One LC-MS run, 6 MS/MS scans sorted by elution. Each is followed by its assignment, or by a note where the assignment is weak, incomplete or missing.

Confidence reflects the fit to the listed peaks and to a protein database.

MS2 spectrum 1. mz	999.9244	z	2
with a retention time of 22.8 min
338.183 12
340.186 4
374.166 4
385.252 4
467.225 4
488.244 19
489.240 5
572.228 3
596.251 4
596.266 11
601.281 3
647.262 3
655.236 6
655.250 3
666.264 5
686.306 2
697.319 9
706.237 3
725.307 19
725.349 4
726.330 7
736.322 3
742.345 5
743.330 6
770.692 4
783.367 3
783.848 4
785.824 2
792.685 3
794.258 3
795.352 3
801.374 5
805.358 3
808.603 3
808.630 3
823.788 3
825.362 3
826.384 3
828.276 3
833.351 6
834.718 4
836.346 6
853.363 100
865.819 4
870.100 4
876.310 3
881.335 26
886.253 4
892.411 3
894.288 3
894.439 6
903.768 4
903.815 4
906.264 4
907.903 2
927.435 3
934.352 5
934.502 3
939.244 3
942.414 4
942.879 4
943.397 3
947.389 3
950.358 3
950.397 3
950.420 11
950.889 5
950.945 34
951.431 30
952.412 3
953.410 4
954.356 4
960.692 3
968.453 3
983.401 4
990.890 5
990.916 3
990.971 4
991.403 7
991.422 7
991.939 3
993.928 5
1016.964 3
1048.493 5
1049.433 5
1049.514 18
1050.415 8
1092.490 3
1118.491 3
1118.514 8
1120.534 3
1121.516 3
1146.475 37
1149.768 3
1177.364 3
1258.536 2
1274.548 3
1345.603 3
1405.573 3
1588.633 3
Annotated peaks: [(338.183, "b3"), (374.166, "y3-NH3"), (467.225, "b4"), (488.244, "y4"), (596.266, "b5"), (655.250, "y5"), (686.306, "y6-H3PO4"), (697.319, "a6"), (725.307, "b6"), (783.367, "y7-H3PO4"), (836.346, "b7-NH3"), (853.363, "b7"), (881.335, "y7"), (934.352, "y8-H2O"), (947.389, "y16-H2O^2"), (950.420, "b8"), (950.945, "prec-H3PO4^2"), (990.916, "prec-H2O^2"), (991.422, "prec-NH3^2"), (1048.493, "y10-H3PO4"), (1049.433, "y9"), (1118.514, "b10"), (1146.475, "y10"), (1274.548, "y11")]
First choice: SHLEEEQPPAPES[+79.9663]PESR (almost certain)
Molecular formula: C80H124N23O35P
Monoisotopic mass: 1997.8368 Da
Intensity explained: 51%
Bond coverage: 9 of 16
Protein: Microtubule-associated serine/threonine-protein kinase 3 (MAST3, O60307)
Residues the ladder does not order: S1-L3, P9-A10, P11-E12, P14-R17

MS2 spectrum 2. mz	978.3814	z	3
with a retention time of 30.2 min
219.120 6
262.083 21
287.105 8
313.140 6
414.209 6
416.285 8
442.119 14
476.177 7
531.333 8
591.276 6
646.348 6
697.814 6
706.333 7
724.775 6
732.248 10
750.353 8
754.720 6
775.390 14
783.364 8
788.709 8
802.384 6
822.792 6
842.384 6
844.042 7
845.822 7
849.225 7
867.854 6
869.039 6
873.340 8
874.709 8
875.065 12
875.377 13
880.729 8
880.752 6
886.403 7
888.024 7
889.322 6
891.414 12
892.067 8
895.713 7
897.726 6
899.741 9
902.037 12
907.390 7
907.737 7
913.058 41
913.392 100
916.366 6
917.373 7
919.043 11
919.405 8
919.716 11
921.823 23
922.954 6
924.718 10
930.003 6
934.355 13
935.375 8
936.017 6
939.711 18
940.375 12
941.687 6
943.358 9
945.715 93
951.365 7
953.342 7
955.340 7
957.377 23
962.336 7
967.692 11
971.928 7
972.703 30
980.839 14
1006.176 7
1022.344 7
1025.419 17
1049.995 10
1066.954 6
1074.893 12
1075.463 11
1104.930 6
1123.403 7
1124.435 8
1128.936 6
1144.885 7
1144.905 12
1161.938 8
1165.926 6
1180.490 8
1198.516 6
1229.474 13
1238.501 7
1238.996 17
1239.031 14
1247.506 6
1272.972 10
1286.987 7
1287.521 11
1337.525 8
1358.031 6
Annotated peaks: [(262.083, "b2"), (476.177, "b4"), (531.333, "y4"), (646.348, "y5"), (775.390, "y6"), (802.384, "b7"), (886.403, "b8-NH3"), (945.715, "prec-H3PO4^3"), (972.703, "prec-NH3^3"), (1022.344, "b16^2"), (1123.403, "y17^2"), (1180.490, "y19-H3PO4^2"), (1229.474, "y19^2"), (1286.987, "y20^2"), (1287.521, "y21-H3PO4^2")]
First choice: NM[+15.9949]VDLVNTHHLHS[+79.9663]S[+79.9663]S[+79.9663]DDEDDRLK (about even) / NM[+15.9949]VDLVNT[+79.9663]HHLHS[+79.9663]S[+79.9663]SDDEDDRLK (less likely) / NM[+15.9949]VDLVNT[+79.9663]HHLHS[+79.9663]SS[+79.9663]DDEDDRLK (less likely)

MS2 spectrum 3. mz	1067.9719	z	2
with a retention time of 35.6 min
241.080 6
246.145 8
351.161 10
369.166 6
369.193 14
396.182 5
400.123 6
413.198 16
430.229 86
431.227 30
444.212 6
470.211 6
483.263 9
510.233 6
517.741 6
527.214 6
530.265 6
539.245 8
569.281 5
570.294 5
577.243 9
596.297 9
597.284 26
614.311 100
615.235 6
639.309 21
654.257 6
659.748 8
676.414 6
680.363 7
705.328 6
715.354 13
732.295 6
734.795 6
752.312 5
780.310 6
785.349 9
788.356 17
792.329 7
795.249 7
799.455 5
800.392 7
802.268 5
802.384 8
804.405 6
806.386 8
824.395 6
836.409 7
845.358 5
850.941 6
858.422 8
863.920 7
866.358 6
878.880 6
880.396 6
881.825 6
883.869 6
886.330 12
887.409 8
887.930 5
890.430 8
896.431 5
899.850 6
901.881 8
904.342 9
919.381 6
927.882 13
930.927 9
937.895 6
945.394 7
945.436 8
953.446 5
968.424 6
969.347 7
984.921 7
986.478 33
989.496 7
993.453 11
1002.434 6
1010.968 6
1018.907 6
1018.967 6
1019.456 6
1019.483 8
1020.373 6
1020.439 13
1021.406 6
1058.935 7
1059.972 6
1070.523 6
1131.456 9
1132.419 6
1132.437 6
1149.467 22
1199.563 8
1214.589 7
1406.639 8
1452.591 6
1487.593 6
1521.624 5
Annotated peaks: [(241.080, "b2-NH3"), (246.145, "y2"), (413.198, "y4-NH3"), (430.229, "y4"), (483.263, "b4"), (510.233, "internal-PSPMP"), (570.294, "b5"), (596.297, "y6-H2O"), (597.284, "y6-NH3"), (614.311, "y6"), (639.309, "b6-H3PO4"), (715.354, "y7"), (752.312, "b14-H2O^2"), (802.384, "y8"), (890.430, "y18-H3PO4^2"), (896.431, "b18-H3PO4^2"), (901.881, "b17^2"), (904.342, "b8-NH3"), (945.394, "b18^2"), (986.478, "y10"), (1018.967, "prec-H3PO4^2"), (1131.456, "b10-H2O"), (1132.437, "b10-NH3"), (1149.467, "b10"), (1214.589, "y12"), (1521.624, "b14")]
First choice: QEKPSS[+79.9663]PSPMPSSTPSPSLN (more likely than not) / QEKPSSPS[+79.9663]PMPSSTPSPSLN (less likely) / QEKPS[+79.9663]SPSPMPSSTPSPSLN (less likely)
Protein: Caveolae-associated protein 2 (CAVIN2, O95810)

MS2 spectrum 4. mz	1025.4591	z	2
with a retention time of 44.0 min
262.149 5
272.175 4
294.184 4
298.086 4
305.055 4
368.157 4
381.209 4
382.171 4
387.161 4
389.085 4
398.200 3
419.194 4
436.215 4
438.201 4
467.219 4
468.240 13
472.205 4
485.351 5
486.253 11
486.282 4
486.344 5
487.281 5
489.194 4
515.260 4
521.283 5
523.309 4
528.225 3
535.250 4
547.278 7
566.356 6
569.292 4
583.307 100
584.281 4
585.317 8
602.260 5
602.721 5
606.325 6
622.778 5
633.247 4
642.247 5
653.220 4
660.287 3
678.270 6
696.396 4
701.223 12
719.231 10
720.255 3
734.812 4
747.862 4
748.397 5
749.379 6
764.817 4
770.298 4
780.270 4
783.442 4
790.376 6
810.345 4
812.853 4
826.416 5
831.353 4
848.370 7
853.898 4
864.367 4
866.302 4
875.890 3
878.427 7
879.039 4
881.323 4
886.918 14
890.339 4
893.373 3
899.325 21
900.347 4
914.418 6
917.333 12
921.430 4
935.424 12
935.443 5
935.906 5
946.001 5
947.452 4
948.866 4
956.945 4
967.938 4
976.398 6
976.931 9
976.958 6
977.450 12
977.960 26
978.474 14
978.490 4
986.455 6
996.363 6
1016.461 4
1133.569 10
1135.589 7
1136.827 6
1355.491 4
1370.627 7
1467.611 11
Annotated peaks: [(381.209, "internal-PPVS"), (468.240, "y5-H2O"), (486.253, "y5"), (583.307, "y6"), (633.247, "b12-H2O^2"), (642.247, "b12^2"), (696.396, "y7"), (701.223, "b6-H2O"), (719.231, "b6"), (831.353, "b16^2"), (899.325, "b8-H2O"), (917.333, "b8"), (967.938, "b19^2"), (996.363, "b9-H2O"), (1016.461, "prec-H2O^2"), (1133.569, "y12"), (1467.611, "b14")]
First choice: HS[+79.9663]PTSEPTPPGDALPPVSSP (about even) / HSPTS[+79.9663]EPTPPGDALPPVSSP (less likely) / HSPT[+79.9663]SEPTPPGDALPPVSSP (less likely)
Protein: Epidermal growth factor receptor kinase substrate 8-like protein 2 (EPS8L2, Q9H6S3)

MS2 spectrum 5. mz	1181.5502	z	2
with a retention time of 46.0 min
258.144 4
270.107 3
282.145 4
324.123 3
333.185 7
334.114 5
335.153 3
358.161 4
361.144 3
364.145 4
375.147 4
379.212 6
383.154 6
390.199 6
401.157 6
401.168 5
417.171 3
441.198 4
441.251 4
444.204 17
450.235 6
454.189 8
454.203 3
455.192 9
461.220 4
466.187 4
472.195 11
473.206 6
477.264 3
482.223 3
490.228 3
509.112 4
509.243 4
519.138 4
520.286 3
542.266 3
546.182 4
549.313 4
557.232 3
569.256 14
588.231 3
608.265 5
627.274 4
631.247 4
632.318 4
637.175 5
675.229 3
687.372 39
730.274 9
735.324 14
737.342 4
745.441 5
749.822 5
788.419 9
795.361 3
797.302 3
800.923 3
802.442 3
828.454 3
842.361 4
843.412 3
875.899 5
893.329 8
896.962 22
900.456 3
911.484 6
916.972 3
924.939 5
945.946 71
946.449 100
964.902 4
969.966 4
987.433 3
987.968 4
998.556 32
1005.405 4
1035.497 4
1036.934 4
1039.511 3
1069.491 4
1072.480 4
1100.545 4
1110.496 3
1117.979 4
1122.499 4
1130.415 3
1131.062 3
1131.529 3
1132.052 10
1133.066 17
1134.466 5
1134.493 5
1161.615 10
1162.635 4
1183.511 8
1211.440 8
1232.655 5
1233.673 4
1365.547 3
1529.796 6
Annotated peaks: [(258.144, "internal-ASV"), (333.185, "y3"), (364.145, "internal-EAY"), (383.154, "b4-H2O"), (401.168, "b4"), (444.204, "a5"), (454.189, "b5-H2O"), (472.195, "b5"), (569.256, "b6"), (687.372, "y7"), (735.324, "b8-H3PO4"), (788.419, "y8"), (896.962, "y18-H3PO4^2"), (945.946, "y18^2"), (946.449, "y18^2+i"), (998.556, "y10"), (1122.499, "y22-NH3^2"), (1161.615, "y11"), (1232.655, "y12"), (1529.796, "y15")]
First choice: TPDSAPPS[+79.9663]PAEAYPITPASVSAR (highly likely)
Molecular formula: C100H157N26O38P
Monoisotopic mass: 2361.0890 Da
Intensity explained: 52%
Bond coverage: 10 of 22
Protein: Rho guanine nucleotide exchange factor 5 (ARHGEF5, Q12774)
Residues the ladder does not order: T1-S4, P7-S8, P9-E11, P14-I15, P17-V20, S21-R23

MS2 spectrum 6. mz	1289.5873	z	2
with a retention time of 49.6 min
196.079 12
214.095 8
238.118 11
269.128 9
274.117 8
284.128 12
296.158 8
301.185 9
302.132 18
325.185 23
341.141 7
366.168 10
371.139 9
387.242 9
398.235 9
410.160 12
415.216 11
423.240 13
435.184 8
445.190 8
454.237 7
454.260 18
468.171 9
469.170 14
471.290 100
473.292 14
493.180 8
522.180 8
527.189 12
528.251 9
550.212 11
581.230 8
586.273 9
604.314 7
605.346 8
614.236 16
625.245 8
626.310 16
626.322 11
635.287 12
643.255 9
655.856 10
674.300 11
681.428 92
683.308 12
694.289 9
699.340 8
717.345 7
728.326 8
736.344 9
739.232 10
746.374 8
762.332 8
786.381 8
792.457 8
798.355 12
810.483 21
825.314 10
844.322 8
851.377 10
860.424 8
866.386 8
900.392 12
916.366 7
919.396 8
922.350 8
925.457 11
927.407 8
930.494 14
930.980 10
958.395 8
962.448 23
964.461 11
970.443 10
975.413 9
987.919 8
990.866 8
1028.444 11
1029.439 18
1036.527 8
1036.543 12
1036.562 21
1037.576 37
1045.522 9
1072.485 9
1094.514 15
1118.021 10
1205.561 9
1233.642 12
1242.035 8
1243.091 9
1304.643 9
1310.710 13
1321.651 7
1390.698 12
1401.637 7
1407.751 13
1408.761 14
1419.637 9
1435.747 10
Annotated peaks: [(284.128, "b3-H2O"), (302.132, "b3"), (325.185, "internal-LPN"), (415.216, "b4"), (454.260, "y4-NH3"), (471.290, "y4"), (626.310, "b6-H2O"), (681.428, "y6"), (792.457, "y7-H2O"), (958.395, "b9-NH3"), (975.413, "b9"), (1028.444, "b10-H2O"), (1029.439, "b10-NH3"), (1036.562, "y9"), (1321.651, "y12-H3PO4"), (1401.637, "y12-H2O"), (1419.637, "y12")]
First choice: ETAIQTEDSAISES[+79.9663]PEEPLPNLK (more likely than not) / ETAIQTEDSAIS[+79.9663]ESPEEPLPNLK (less likely)
Protein: Cordon-bleu protein-like 1 (COBLL1, Q53SF7)

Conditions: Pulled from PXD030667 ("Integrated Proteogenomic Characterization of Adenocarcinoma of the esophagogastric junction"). The sample was sourced from Homo sapiens. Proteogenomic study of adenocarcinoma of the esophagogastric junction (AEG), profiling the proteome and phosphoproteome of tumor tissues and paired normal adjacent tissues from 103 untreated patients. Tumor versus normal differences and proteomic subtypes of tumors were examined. Digestion was done with trypsin. Mass spectrometer used: autoflex.